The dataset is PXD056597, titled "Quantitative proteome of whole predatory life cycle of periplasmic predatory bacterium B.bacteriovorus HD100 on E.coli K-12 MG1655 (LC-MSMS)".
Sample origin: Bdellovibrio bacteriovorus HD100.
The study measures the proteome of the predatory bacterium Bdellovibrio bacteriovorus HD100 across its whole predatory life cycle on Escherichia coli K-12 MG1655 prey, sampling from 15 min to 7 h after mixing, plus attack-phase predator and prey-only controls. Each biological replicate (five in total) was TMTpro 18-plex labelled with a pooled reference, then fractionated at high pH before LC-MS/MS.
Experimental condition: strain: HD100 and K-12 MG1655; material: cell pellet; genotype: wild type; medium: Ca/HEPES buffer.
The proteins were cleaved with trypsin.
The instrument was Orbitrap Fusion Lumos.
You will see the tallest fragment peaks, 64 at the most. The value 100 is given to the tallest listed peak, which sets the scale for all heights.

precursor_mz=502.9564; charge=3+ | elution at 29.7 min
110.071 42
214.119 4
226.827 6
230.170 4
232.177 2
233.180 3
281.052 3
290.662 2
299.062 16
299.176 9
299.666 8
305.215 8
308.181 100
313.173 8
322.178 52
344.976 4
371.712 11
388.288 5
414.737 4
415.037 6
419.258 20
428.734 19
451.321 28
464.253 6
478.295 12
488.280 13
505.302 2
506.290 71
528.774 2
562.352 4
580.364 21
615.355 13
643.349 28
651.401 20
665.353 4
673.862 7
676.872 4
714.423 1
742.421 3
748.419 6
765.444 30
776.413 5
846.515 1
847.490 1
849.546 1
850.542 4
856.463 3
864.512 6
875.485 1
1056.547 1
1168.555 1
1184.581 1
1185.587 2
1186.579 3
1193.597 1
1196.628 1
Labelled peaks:
506.290	b2
322.178	b3++
110.071	H immonium
765.444	y4
643.349	b3
451.321	y1
580.364	y2
419.258	b1
651.401	y3
428.734	b5++
488.280	b2-H2O
615.355	a3
478.295	a2
371.712	b4++
313.173	b3-H2O++
305.215	intact tag
464.253	b6++
864.512	y5
748.419	y4-NH3
214.119	int(VN)
562.352	y2-H2O
856.463	b5
742.421	b4
528.774	b7++
714.423	a4
1056.547	b7
847.490	y5-NH3
Leading candidate: [TMTpro]-NSHVNAEK[TMTpro] [firm, 99%]
Modifications: a TMTpro tag on the N-terminus and a TMTpro tag on K8
Calculated mass: 1505.8447 Da
Error: +1.7 ppm
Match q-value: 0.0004
Protein: Methyl-accepting chemotaxis protein (mcp, Q6MNZ1)
Location: 33-40
Species: Bdellovibrio bacteriovorus
Measured neutral mass: 1505.847 Da
Order taken from the database: none